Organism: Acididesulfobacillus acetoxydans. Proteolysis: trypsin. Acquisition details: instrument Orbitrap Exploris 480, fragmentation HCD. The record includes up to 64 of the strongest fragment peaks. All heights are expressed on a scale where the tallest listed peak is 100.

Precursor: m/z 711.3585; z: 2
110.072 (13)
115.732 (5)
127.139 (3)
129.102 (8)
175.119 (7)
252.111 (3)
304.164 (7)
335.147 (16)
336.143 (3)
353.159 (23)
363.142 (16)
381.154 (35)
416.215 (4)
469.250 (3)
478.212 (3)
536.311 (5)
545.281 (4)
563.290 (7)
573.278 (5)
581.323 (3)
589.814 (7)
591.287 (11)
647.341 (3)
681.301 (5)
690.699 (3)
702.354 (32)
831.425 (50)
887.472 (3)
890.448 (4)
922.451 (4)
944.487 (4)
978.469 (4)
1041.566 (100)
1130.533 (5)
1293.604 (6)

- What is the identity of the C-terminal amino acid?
  R = arginine.

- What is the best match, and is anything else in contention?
  EGGHPIPLTSEER
Confidence: 99%

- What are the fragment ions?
  1041.566 -> y9; 831.425 -> y7; 381.154 -> b4; 702.354 -> prec-H2O++; 353.159 -> a4; 363.142 -> b4-H2O; 110.072 -> imm H; 591.287 -> b6; 175.119 -> y1; 589.814 -> y10++; 304.164 -> y2; 573.278 -> b6-H2O; 416.215 -> y7++; 478.212 -> b5; 252.111 -> int GGH

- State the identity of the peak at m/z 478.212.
  Ion: b5. m/z: 478.212. Corresponds to the first 5 residues (EGGHP), charge 1+.

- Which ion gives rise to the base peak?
  It is y9 at m/z 1041.566: the last 9 residues (PIPLTSEER), charge 1+.